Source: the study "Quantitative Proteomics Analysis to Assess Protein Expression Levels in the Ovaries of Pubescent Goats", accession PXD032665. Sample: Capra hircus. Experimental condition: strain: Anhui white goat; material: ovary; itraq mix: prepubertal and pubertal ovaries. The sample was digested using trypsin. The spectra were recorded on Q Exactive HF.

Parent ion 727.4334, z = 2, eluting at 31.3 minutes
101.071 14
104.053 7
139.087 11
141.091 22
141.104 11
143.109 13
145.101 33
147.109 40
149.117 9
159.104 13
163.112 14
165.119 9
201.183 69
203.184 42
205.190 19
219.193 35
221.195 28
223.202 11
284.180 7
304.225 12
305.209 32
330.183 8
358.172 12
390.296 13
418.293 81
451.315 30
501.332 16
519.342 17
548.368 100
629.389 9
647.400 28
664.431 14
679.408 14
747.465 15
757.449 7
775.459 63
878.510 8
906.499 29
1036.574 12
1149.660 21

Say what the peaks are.
101.071 [immonium Q], 104.053 [immonium M], 305.209 [tag ion], 358.172 [internal TQQ], 390.296 [a1], 418.293 [b1], 451.315 [y1], 501.332 [b2-H2O], 519.342 [b2], 548.368 [y2], 629.389 [b3-H2O], 647.400 [b3], 679.408 [y3], 747.465 [a4], 757.449 [b4-H2O], 775.459 [b4], 906.499 [b5], 1036.574 [y6]

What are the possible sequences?
(+304.21)-ITQQMPK(+304.21) (confidence 99%)

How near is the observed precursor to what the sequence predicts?
m/z calculated: 727.4365. Resulting error: -4.2 ppm.

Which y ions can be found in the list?
y1, y2, y3 and y6.

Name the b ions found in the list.
b1, b2, b3, b4 and b5.